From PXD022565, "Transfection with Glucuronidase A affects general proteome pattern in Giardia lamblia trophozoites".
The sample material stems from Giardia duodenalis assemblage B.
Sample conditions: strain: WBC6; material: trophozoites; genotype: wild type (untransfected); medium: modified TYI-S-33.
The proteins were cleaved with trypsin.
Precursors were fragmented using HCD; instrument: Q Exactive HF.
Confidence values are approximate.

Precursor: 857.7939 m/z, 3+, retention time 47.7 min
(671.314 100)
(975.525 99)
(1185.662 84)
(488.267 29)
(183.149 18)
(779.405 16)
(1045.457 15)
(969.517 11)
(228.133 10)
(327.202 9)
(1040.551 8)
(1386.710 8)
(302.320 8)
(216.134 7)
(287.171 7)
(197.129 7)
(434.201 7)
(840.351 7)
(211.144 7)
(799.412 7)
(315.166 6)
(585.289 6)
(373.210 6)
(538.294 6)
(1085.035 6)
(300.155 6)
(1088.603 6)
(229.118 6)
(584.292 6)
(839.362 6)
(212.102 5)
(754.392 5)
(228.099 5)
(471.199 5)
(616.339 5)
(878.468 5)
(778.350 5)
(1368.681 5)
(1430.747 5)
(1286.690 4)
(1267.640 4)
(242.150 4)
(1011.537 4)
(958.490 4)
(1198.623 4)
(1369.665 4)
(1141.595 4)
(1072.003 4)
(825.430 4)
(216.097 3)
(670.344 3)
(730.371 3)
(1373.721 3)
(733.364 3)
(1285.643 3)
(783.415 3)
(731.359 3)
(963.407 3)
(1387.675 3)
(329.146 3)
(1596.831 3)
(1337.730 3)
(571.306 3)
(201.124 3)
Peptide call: SKPNC(cam)VLGLATGSTPIPVYQELAR (prob. 99%)
Theoretical neutral mass: 2570.3527 Da | Explained intensity: 59% | Cleavages seen: 13 of 23
Peak identities: 183.149 PI-CO internal, 197.129 PV internal, 211.144 PI internal, 212.102 PN internal, 216.134 b2, 242.150 GLA internal, 471.199 PNC(cam)V internal, 488.267 y8++, 571.306 b11++, 616.339 y5, 730.371 PVYQEL internal, 733.364 b15-H2O++, 779.405 y6, 799.412 b7, 878.468 y7, 958.490 y8-NH3, 969.517 b9, 975.525 y8, 1040.551 b10, 1088.603 y9, 1141.595 b11, 1185.662 y10, 1198.623 b12, 1267.640 b13-H2O, 1285.643 b13, 1286.690 y11, 1368.681 b14-H2O, 1369.665 b14-NH3, 1373.721 y12, 1386.710 b14, 1430.747 y13, 1596.831 b16